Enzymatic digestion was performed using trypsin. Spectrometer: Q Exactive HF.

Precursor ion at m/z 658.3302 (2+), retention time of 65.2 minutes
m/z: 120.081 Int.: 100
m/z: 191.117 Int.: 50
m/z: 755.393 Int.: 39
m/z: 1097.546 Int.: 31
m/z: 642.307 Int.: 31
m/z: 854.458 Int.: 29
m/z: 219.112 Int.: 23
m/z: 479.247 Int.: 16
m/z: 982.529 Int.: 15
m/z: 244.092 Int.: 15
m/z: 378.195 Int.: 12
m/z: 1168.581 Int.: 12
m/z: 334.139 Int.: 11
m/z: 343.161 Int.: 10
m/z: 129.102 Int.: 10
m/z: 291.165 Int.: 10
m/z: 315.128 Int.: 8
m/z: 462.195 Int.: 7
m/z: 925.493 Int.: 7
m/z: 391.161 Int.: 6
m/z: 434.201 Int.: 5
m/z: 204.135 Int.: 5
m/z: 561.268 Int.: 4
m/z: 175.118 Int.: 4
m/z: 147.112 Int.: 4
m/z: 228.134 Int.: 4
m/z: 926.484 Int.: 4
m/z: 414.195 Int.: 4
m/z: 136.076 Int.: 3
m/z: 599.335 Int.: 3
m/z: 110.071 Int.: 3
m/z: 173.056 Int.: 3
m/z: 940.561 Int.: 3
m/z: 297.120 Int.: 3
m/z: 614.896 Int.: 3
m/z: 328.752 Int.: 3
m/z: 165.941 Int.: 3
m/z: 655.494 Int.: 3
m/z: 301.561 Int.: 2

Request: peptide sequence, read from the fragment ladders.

The precursor has m/z 658.3302 and charge 2+, which gives a neutral mass of 1314.646 Da.

y ions: C-terminus first, starting mass water plus a proton (19.018):
y1 147.112: +128.094 = K
y2 204.135: +57.023 = G
y3 291.165: +87.030 = S
y4 378.195: +87.030 = S
y5 479.247: +101.052 = T
y6 642.307: +163.060 = Y
y7 755.393: +113.086 = L/I
y8 854.458: +99.065 = V
y9 925.493: +71.035 = A
y10 982.529: +57.036 = G
y11 1097.546: +115.017 = a mass that would fit D
y12 1168.581: +71.035 = A
What is left from the last y ion to MH+: 147.07 = F

For the b series, read from the N-terminus and start from a proton (1.007):
b2 219.112: +218.105 = maybe A + F; order not shown
b3 334.139: +115.027 = a mass that would fit D
b4 391.161: +57.022 = G
b5 462.195: +71.034 = A
b6 561.268: +99.073 = V

Reading, N- to C-terminus: FA<gap 115.027>GAVLYTSSGK (unresolved stretches are given as masses). L stands for leucine or isoleucine, which have the same mass.

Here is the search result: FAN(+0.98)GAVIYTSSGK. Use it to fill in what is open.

115.027: N(+0.98), 115.027 by calculation
Its calculated mass is 1314.646 Da, and the precursor gives 1314.646.

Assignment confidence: near certain, 99%
Peak assignments: 120.08 = immonium F; 191.12 = a2; 755.39 = y7; 1097.55 = y11; 642.31 = y6; 854.46 = y8; 219.11 = b2; 479.25 = y5; 982.53 = y10; 244.09 = int(AN(+0.98)G); 378.20 = y4; 1168.58 = y12; 334.14 = b3; 343.16 = int(N(+0.98)GAV); 129.10 = y1-H2O; 291.17 = y3; 315.13 = int(AN(+0.98)GA); 462.20 = b5; 925.49 = y9; 391.16 = b4; 434.20 = a5; 204.14 = y2; 561.27 = b6; 147.11 = y1; 228.13 = int(GAV); 136.08 = immonium Y; 173.06 = int(N(+0.98)G)